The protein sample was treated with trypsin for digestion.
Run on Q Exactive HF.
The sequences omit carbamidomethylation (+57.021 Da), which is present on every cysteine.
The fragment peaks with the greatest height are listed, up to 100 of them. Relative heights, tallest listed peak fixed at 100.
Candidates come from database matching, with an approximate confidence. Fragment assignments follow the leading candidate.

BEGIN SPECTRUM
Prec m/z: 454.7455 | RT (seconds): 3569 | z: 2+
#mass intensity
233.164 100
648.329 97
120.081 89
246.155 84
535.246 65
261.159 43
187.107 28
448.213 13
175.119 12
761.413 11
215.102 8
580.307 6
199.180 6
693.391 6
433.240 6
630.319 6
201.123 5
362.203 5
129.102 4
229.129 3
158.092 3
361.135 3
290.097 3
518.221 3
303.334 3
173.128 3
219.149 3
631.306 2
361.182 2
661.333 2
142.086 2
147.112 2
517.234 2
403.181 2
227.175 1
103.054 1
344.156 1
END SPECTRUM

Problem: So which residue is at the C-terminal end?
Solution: Arginine, R.

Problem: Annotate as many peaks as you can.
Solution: y1 175.119 | y2 246.155 | y3 361.182 | y4 448.213 | y5 535.246 | y6 648.329 | y7 761.413 | b2 261.159 | y1-NH3 158.092 | y2-NH3 229.129 | y3-NH3 344.156 | y5-H2O 517.234 | y5-NH3 518.221 | y6-H2O 630.319 | y6-NH3 631.306 | a2 233.164 | IS-CO internal 173.128 | LI-CO internal 199.180 | IS internal 201.123 | LI internal 227.175 | SSD internal 290.097 | SSDA internal 361.135 | ISSD internal 403.181 | imm F 120.081

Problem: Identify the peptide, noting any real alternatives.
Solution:
  FLISSDAR (confident, 99%)

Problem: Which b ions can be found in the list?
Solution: b2.

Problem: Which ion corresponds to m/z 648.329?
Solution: The annotation at m/z 648.329 is y6, which stands for the last 6 residues (ISSDAR), charge 1+.

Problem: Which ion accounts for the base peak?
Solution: Identity of m/z 233.164: a2 - the first 2 residues (FL), charge 1+, minus CO.

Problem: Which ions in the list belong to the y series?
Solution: y1, y2, y3, y4, y5, y6 and y7.